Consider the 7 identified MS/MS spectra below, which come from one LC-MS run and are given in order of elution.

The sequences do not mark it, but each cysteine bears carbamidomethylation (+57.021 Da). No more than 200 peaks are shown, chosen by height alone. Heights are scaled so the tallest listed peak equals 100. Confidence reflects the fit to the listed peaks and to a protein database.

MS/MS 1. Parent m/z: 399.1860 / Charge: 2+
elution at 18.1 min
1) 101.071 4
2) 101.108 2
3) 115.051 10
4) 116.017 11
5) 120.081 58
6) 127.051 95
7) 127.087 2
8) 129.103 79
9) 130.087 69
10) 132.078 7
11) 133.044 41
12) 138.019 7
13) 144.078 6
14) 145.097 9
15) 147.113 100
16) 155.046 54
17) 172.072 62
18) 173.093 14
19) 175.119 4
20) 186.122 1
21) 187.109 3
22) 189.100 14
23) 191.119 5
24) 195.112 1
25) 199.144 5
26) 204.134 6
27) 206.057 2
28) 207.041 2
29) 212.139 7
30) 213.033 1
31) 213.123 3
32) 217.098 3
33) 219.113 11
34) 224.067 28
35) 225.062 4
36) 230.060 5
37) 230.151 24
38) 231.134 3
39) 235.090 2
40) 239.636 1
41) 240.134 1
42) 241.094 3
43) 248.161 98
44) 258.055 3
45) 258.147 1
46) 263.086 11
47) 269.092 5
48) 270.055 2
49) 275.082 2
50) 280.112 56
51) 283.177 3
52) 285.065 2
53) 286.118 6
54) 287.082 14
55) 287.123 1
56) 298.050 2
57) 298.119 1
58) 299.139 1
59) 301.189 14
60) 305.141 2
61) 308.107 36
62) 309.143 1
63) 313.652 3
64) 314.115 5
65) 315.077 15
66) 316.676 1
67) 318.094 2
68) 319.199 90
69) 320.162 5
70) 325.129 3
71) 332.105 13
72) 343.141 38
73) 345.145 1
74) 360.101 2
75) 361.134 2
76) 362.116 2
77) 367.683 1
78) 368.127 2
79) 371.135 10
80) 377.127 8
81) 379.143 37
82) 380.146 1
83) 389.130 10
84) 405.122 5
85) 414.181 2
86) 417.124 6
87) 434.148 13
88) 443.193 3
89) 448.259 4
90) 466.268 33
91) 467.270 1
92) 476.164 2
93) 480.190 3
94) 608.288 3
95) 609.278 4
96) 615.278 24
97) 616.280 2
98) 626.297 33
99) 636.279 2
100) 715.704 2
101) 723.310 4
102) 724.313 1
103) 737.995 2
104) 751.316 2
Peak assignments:
K immonium: 101.108
F immonium: 120.081
y1-H2O: 129.103
y1-NH3: 130.087
C(cam) immonium: 133.044
a2: 144.078
internal AT-CO: 145.097
y1: 147.113
b2-NH3: 155.046
b2: 172.072
internal AT: 173.093
internal FA-CO: 191.119
internal FA: 219.113
y2-H2O: 230.151
y2-NH3: 231.134
y2: 248.161
internal NC: 275.082
internal CF-CO: 280.112
y3-H2O: 301.189
y5-NH3++: 305.141
internal CF: 308.107
y5++: 313.652
b3-NH3: 315.077
y3: 319.199
internal FAT: 320.162
b3: 332.105
internal CFA: 379.143
internal CFA M+1: 380.146
y4-H2O: 448.259
y4: 466.268
y4 M+1: 467.270
internal CFAT: 480.190
y5-H2O: 608.288
y5-NH3: 609.278
y5: 626.297
y6-NH3: 723.310
y6-NH3 M+1: 724.313
Proposed sequence: GNCFATK [very high, 99%]
Theoretical neutral mass: 796.3538 Da
Stretches of unproven order: G1-N2

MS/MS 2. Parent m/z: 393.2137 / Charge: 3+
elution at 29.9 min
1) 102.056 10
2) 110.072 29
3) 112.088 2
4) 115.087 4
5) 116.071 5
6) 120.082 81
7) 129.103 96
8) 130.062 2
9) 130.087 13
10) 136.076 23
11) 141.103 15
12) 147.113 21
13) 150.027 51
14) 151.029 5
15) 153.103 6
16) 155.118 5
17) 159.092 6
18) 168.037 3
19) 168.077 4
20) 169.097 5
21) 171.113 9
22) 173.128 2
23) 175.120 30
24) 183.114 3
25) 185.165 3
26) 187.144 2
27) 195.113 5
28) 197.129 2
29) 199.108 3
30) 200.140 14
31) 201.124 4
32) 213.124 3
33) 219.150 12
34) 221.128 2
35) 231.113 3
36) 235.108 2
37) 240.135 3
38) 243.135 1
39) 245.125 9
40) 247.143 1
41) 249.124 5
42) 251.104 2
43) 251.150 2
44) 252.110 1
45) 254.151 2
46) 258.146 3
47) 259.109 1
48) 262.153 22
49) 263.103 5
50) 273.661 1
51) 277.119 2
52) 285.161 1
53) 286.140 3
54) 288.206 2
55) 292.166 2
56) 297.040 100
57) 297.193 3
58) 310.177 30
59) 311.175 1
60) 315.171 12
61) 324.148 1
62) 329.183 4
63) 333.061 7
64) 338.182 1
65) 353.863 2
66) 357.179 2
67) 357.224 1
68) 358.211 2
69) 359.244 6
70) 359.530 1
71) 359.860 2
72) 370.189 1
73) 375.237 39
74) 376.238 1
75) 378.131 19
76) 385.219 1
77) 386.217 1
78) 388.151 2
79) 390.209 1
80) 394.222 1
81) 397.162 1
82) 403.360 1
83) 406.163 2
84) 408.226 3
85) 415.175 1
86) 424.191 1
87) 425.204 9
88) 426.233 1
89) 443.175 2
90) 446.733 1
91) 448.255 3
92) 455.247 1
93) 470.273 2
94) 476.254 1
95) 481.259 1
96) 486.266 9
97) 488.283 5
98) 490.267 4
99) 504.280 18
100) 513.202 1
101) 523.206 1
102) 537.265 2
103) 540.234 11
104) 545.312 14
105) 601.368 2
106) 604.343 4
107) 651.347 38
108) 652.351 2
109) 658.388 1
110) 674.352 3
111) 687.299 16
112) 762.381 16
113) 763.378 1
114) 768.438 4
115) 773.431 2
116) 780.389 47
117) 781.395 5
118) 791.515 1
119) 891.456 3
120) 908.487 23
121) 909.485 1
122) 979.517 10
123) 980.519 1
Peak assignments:
E immonium: 102.056
R-NH3 immonium: 112.088
F immonium: 120.082
a2: 171.113
y1: 175.120
b2: 199.108
y2-NH3: 245.125
y2: 262.153
internal PAK: 297.193
internal AKE-H2O: 311.175
internal AKE: 329.183
y3-H2O: 357.224
y3-NH3: 358.211
y9+++: 359.530
y3: 375.237
y3 M+1: 376.238
internal EFE-H2O: 388.151
internal EFE: 406.163
internal AKEF: 476.254
y8-H2O++: 481.259
y4-H2O: 486.266
y8++: 490.267
y4: 504.280
y5: 651.347
y5 M+1: 652.351
b6: 674.352
y6-H2O: 762.381
y6-H2O M+1: 763.378
y6: 780.389
y6 M+1: 781.395
y7-NH3: 891.456
y7: 908.487
y7 M+1: 909.485
y8: 979.517
y8 M+1: 980.519
Proposed sequence: TPAKEFELSR [very high, 99%]
Theoretical neutral mass: 1176.6139 Da
Stretches of unproven order: none
Likely co-fragmented peptide: QGIEALR (2+), giving y2 288.206, y3 359.244, y4 488.283, y5 601.368, y6 658.388

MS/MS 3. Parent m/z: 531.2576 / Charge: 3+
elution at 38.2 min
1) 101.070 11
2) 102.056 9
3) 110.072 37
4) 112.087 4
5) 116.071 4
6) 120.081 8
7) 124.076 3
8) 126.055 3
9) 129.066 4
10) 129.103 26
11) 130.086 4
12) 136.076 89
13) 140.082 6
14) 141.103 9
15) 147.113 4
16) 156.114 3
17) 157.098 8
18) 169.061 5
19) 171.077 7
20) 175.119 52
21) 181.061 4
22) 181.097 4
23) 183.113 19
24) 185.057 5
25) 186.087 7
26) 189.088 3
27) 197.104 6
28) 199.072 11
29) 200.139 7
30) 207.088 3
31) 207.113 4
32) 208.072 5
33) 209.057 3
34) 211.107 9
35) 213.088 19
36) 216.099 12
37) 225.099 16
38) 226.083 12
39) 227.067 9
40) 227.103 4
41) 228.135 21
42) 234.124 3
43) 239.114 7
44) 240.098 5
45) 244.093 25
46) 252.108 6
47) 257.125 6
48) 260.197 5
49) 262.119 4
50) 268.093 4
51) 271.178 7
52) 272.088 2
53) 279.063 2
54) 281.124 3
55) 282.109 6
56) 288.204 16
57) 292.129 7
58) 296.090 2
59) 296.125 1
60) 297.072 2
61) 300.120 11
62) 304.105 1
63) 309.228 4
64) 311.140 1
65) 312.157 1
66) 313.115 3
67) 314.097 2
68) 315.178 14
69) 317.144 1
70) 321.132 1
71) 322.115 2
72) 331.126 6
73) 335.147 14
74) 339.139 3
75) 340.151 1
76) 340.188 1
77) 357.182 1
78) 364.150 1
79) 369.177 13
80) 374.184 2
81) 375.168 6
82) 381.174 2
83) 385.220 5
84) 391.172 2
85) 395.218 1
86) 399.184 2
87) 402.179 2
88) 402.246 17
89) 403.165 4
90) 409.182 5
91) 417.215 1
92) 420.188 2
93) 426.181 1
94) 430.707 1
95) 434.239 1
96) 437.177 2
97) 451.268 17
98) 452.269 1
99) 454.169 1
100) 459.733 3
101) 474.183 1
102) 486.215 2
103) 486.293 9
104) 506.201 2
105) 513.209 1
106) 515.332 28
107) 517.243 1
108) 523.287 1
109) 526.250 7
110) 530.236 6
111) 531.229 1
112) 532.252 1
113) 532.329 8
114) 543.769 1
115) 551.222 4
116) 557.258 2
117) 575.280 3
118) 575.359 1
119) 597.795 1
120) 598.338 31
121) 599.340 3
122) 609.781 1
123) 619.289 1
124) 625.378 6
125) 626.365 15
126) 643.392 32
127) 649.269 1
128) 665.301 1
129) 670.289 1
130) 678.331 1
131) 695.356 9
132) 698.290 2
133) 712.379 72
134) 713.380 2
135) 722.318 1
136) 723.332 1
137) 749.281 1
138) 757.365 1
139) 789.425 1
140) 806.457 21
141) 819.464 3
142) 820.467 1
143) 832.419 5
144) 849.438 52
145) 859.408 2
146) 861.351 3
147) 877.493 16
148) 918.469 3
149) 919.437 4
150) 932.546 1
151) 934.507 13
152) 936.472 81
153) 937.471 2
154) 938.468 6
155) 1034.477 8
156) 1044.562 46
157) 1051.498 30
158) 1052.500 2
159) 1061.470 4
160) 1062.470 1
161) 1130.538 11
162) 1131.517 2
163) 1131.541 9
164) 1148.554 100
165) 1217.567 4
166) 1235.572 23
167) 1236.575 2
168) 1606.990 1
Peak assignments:
E immonium: 102.056
H immonium: 110.072
R-NH3 immonium: 112.087
F immonium: 120.081
Y immonium: 136.076
y1: 175.119
internal SH-CO: 197.104
a2: 200.139
internal SH-H2O: 207.088
b2-NH3: 211.107
internal PD: 213.088
internal NE-CO: 216.099
internal SH: 225.099
internal NE-H2O: 226.083
b2: 228.135
internal NF-CO: 234.124
internal NE: 244.093
internal HN: 252.108
internal NF: 262.119
y2-NH3: 271.178
internal SPD-H2O: 282.109
y2: 288.204
internal SPD: 300.120
internal FY: 311.140
internal NES-H2O: 313.115
internal SHN-H2O: 321.132
internal NES: 331.126
internal SHN: 339.139
b3-NH3: 340.151
b3: 357.182
y3-NH3: 434.239
internal PDSH: 437.177
y3: 451.268
y3 M+1: 452.269
internal DSHN: 454.169
y7-H2O++: 459.733
y8-H2O++: 517.243
y8++: 526.250
internal PDSHN: 551.222
y4: 598.338
y4 M+1: 599.340
y10-NH3++: 609.781
y5-NH3: 695.356
internal PDSHNF: 698.290
y5: 712.379
y5 M+1: 713.380
y6-NH3: 832.419
y6: 849.438
y7-H2O: 918.469
y7-NH3: 919.437
y7: 936.472
y7 M+1: 937.471
y8-NH3: 1034.477
y8: 1051.498
y8 M+1: 1052.500
y9-H2O: 1130.538
y9-NH3: 1131.517
y9-H2O M+1: 1131.541
y9: 1148.554
y10-H2O: 1217.567
y10: 1235.572
y10 M+1: 1236.575
Proposed sequence: INESPDSHNFYLR [very high, 99%]
Theoretical neutral mass: 1590.7427 Da
Stretches of unproven order: I1-N2
Likely co-fragmented peptide: QGAYQINLR (2+), giving b2 186.087, b3 257.125, y3 402.246, b4 420.188, y4 515.332, y5 643.392, y6 806.457, y7 877.493, y8 934.507

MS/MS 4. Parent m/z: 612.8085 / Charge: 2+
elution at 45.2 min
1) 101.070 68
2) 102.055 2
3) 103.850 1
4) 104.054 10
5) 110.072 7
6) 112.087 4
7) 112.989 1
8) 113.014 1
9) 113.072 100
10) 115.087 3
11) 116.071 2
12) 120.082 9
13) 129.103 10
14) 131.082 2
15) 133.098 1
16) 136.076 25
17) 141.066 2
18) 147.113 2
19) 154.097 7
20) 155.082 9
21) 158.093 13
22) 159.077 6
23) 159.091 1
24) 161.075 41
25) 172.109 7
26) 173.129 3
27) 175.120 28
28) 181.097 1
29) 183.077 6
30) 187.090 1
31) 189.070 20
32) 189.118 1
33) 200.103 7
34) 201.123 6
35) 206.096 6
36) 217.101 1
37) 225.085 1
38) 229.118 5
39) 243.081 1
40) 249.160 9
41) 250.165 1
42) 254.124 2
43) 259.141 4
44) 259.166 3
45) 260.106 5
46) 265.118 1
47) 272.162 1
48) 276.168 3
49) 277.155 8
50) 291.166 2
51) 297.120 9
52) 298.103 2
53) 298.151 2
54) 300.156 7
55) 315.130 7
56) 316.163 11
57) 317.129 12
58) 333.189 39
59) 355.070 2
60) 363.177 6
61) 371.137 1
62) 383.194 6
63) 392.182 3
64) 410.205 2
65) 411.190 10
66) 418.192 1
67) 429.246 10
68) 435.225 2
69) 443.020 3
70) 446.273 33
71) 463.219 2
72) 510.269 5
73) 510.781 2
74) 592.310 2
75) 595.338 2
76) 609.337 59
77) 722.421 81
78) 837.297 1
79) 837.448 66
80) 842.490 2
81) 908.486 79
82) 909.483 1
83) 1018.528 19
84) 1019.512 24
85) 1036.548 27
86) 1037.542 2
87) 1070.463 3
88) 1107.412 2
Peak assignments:
Q immonium: 101.070
M immonium: 104.054
R-NH3 immonium: 112.087
internal GT-CO: 131.082
Y immonium: 136.076
internal GT-H2O: 141.066
y1-NH3: 158.093
internal GT: 159.077
a2: 161.075
internal QA-CO: 172.109
y1: 175.120
b2: 189.070
internal QA: 200.103
internal DL-CO: 201.123
internal DL: 229.118
internal LY-CO: 249.160
internal LY-CO M+1: 250.165
y2-NH3: 259.141
internal MQ: 260.106
internal IGT: 272.162
y2: 276.168
internal LY: 277.155
internal ADL: 300.156
internal QAD: 315.130
y3-NH3: 316.163
b3: 317.129
y3: 333.189
b4-NH3: 371.137
internal DLY: 392.182
y4-NH3: 429.246
internal YIGT: 435.225
y4: 446.273
internal ADLY: 463.219
y5-NH3: 592.310
y5: 609.337
y6: 722.421
y7: 837.448
y8: 908.486
y8 M+1: 909.483
y9-H2O: 1018.528
y9-NH3: 1019.512
y9: 1036.548
Proposed sequence: GMQADLYIGTR [very high, 99%]
Theoretical neutral mass: 1223.5969 Da
Stretches of unproven order: G1-M2

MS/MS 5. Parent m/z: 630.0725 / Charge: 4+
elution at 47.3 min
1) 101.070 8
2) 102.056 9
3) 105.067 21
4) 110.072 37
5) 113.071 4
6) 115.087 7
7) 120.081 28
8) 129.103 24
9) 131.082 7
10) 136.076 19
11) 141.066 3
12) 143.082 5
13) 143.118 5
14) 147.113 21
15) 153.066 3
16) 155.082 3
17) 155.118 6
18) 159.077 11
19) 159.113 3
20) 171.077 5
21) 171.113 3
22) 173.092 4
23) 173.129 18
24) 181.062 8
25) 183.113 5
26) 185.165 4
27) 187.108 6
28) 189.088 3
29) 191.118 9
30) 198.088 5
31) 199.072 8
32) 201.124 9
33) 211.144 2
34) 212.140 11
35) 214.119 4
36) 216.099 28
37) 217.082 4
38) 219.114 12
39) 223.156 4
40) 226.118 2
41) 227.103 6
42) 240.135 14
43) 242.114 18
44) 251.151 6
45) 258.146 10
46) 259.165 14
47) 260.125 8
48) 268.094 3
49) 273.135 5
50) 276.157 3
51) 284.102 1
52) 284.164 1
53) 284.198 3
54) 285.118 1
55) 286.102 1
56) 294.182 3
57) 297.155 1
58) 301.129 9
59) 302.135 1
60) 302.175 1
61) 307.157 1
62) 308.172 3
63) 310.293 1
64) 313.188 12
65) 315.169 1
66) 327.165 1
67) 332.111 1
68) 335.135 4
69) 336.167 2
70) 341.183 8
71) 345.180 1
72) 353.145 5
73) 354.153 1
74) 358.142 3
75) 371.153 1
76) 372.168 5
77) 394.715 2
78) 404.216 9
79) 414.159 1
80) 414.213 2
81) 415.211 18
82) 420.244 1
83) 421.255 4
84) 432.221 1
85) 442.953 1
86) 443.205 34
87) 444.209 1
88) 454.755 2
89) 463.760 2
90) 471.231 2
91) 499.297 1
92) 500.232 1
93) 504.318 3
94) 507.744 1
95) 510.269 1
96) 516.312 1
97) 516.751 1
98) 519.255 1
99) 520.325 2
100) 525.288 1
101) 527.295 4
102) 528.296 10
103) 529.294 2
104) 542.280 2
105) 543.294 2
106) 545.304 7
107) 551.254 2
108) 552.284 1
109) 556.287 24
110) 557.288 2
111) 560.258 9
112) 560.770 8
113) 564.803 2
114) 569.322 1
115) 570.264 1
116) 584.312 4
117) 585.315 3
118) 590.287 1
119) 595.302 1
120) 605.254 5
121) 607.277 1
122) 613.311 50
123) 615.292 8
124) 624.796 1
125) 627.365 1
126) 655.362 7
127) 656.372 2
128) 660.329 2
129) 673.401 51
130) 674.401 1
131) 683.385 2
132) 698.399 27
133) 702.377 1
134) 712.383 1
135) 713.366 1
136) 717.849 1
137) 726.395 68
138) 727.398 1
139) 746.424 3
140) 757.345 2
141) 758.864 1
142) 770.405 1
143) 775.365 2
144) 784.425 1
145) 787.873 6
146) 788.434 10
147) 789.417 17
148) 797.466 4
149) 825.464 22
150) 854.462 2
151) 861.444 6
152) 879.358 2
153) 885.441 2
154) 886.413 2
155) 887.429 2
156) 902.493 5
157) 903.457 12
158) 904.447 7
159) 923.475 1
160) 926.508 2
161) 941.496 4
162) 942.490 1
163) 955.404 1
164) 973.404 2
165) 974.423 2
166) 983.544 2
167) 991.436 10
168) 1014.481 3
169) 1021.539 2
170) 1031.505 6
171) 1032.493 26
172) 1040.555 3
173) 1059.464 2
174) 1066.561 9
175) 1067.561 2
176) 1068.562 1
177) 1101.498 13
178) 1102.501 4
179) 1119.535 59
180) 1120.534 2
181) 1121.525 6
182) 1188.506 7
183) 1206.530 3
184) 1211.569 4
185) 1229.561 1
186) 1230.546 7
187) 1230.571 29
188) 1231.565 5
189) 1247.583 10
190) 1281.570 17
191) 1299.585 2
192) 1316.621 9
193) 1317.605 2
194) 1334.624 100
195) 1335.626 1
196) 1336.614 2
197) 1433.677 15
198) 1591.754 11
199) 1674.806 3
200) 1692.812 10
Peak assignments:
Q immonium: 101.070
E immonium: 102.056
H immonium: 110.072
a2: 115.087
y1-H2O: 129.103
internal TG-CO: 131.082
Y immonium: 136.076
internal TG-H2O: 141.066
b2: 143.082
internal IG-CO: 143.118
y1: 147.113
internal TG: 159.077
internal VS-CO: 159.113
internal IG: 171.113
internal VT-CO: 173.129
internal VT-H2O: 183.113
internal VS: 187.108
internal SE-CO: 189.088
internal SQ-H2O: 198.088
internal SE-H2O: 199.072
internal VT: 201.124
internal SQ: 216.099
internal SE: 217.082
internal HI-CO: 223.156
internal TGT-H2O: 242.114
internal HI: 251.151
y2-H2O: 258.146
internal TGT: 260.125
internal YH-CO: 273.135
y2: 276.157
internal IGI: 284.198
internal VSQ-H2O: 297.155
internal YH: 301.129
internal YH M+1: 302.135
b6++: 307.157
internal HIG: 308.172
internal VSQ: 315.169
internal SED: 332.111
internal GTVS: 345.180
internal AYH: 372.168
y7++: 394.715
y4: 404.216
internal YHI: 414.213
a4: 415.211
internal HIGI: 421.255
b4: 443.205
b4 M+1: 444.209
b9-H2O++: 454.755
b9++: 463.760
y9-H2O++: 507.744
y9++: 516.751
a5: 528.296
a5 M+1: 529.294
y5-NH3: 543.294
b5: 556.287
b5 M+1: 557.288
a6: 585.315
b6-H2O: 595.302
b6: 613.311
y11-H2O++: 615.292
y6: 673.401
y6 M+1: 674.401
a7: 698.399
b7: 726.395
b7 M+1: 727.398
y14-H2O++: 758.864
y15-NH3++: 787.873
y7: 788.434
a8: 797.466
b8: 825.464
y8-H2O: 885.441
y17-H2O++: 887.429
y8: 903.457
b9: 926.508
b10: 983.544
y9-H2O: 1014.481
y9: 1032.493
b11-H2O: 1066.561
b11-H2O M+1: 1067.561
b11-H2O M+2: 1068.562
y10: 1119.535
y10 M+1: 1120.534
y11-NH3: 1230.571
y11-NH3 M+1: 1231.565
y11: 1247.583
y12-H2O: 1316.621
y12-NH3: 1317.605
y12: 1334.624
y12 M+1: 1335.626
y13: 1433.677
y15: 1591.754
y16-H2O: 1674.806
y16: 1692.812
Proposed sequence: AAYHIGIVTGTVSQSEDDLRGAEK [very high, 99%]
Theoretical neutral mass: 2516.2507 Da
Stretches of unproven order: Y3-H4, L19-R20, G21-A22

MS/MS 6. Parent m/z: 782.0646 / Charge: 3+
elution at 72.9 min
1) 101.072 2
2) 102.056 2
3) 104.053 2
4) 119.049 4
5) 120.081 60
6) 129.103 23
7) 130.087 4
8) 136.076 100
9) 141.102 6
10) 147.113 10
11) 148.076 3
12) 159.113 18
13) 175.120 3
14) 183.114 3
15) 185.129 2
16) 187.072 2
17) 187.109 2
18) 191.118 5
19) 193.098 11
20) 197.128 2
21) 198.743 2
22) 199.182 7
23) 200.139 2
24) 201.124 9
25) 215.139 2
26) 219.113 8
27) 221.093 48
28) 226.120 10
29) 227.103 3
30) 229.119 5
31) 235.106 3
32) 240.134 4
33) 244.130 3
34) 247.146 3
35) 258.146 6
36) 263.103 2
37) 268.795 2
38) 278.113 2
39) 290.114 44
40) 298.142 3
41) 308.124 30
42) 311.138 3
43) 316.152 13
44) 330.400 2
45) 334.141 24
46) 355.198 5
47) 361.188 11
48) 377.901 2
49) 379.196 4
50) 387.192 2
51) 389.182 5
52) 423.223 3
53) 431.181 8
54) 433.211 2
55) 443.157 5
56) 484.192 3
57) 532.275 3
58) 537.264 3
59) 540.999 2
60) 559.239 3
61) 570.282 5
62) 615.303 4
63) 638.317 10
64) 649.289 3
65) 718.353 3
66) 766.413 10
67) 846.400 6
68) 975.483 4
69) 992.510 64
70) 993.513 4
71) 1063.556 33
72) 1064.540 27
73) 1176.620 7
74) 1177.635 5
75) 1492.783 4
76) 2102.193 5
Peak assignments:
E immonium: 102.056
F immonium: 120.081
y1-H2O: 129.103
y1-NH3: 130.087
Y immonium: 136.076
y1: 147.113
internal SV-CO: 159.113
internal LS-H2O: 183.114
internal IA: 185.129
internal AD: 187.072
internal SV: 187.109
internal FA-CO: 191.118
a2: 193.098
internal LS: 201.124
internal FA: 219.113
b2: 221.093
internal GSV-H2O: 226.120
internal PE: 227.103
internal DL: 229.119
internal GSV: 244.130
internal VF: 247.146
y2-H2O: 258.146
b3-H2O: 290.114
internal APE: 298.142
b3: 308.124
internal DLS: 316.152
internal FAD: 334.141
internal PEK: 355.198
b4-H2O: 389.182
y3: 423.223
internal DLSD: 431.181
internal VFAD: 433.211
y9++: 532.275
y4: 537.264
y5: 638.317
y6: 766.413
y8-NH3: 975.483
y8: 992.510
y8 M+1: 993.513
y9: 1063.556
y10: 1176.620
Proposed sequence: YGSVFADLSDLIAPEKTNFEK [very high, 99%]
Theoretical neutral mass: 2343.1634 Da
Stretches of unproven order: Y1-G2, V4-L11, P14-E15, F19-E20

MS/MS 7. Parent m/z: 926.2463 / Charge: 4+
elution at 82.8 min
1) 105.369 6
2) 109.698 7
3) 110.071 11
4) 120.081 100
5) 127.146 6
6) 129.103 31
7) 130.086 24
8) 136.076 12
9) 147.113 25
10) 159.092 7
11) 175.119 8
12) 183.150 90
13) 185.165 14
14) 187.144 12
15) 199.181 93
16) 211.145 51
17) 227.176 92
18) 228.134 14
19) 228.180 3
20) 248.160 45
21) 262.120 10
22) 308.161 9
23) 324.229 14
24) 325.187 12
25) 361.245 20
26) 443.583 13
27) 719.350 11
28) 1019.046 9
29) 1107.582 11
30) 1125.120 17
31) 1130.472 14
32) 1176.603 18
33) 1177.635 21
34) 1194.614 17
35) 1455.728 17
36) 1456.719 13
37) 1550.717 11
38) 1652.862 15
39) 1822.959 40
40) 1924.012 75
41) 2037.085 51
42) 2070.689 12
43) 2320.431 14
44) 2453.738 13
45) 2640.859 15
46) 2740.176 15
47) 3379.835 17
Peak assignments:
H immonium: 110.071
F immonium: 120.081
y1-H2O: 129.103
y1-NH3: 130.086
y1: 147.113
internal PI-CO: 183.150
a2: 199.181
internal PI: 211.145
b2: 227.176
internal IN: 228.134
b2 M+1: 228.180
y2: 248.160
internal FN: 262.120
internal PII: 324.229
internal NPI: 325.187
y3: 361.245
b14-H2O++: 719.350
y18++: 1019.046
b11: 1107.582
b12-H2O: 1176.603
y10: 1177.635
b12: 1194.614
b14: 1455.728
b14 M+1: 1456.719
y14: 1652.862
y16: 1822.959
y17: 1924.012
y18: 2037.085
Proposed sequence: ILVGGISHESNSFNPIITGINDFVVFRGEEVLTK [high, 90%]
Theoretical neutral mass: 3700.9465 Da
Stretches of unproven order: V3-N11, F13-N14, P15-I16, G19-I20, N21-V24, V25-V31

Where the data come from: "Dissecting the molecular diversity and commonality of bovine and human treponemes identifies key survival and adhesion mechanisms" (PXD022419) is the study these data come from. Experimental condition: material: cell pellet. The digest was prepared with trypsin. Measured on Q Exactive.